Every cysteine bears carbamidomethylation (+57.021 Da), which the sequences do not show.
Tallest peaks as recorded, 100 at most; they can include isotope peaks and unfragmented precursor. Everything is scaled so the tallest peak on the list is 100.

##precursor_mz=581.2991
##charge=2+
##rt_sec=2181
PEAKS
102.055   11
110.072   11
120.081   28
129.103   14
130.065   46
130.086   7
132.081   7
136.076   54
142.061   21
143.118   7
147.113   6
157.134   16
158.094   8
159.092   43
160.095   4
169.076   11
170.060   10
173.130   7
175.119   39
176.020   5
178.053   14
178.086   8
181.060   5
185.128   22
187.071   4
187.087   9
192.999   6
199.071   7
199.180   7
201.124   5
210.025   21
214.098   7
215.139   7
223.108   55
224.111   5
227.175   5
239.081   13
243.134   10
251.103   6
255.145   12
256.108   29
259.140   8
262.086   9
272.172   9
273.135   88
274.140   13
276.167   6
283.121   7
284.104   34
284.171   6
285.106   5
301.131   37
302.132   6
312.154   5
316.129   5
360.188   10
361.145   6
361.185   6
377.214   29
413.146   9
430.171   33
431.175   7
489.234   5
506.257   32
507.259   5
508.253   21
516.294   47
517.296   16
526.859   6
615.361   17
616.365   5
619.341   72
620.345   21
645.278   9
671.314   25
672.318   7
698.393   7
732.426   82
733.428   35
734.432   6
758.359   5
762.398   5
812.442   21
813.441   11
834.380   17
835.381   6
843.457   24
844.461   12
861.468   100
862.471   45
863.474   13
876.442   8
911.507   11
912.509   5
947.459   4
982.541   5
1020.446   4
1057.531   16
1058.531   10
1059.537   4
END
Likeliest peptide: NWEIIETTR - confident
PTMs: none
Formula: C51H80N14O17
Monoisotopic mass: 1160.5826 Da
Precursor error: +0.9 ppm
Matched intensity: 52%
Bond coverage: 7 of 8
Protein: Dynein axonemal heavy chain 2 (DNAH2, Q9P225)
Species: Homo sapiens
Neutral mass: 1160.584 Da
Order not shown by the fragments: N1-W2
Interpreted peaks:
y1: 175.119
y2: 276.167
y3: 377.214
y4: 506.257
y5: 619.341
y6: 732.426
y7: 861.468
b2: 301.131
b3: 430.171
y1-NH3: 158.094
y2-NH3: 259.140
y3-NH3: 360.188
y4-NH3: 489.234
y7-H2O: 843.457
b2-H2O: 283.121
b2-NH3: 284.104
b3-NH3: 413.146
a2: 273.135
internal II-CO: 199.180
internal EI-CO: 215.139
internal II: 227.175
internal EI: 243.134
internal WE: 316.129
E immonium: 102.055
W immonium: 159.092
W immonium 13C: 160.095
a2 13C: 274.140
b2-NH3 13C: 285.106
b2 13C: 302.132
b3 13C: 431.175
y4 13C: 507.259
y5 13C: 620.345
y6 13C: 733.428
y6 13C2: 734.432
y7-H2O 13C: 844.461
y7 13C: 862.471
y7 13C2: 863.474

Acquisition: The sample was sourced from Homo sapiens. Sample conditions: material: ejaculated spermatozoa. Digestion of the proteins employed trypsin. Ions fragmented via HCD.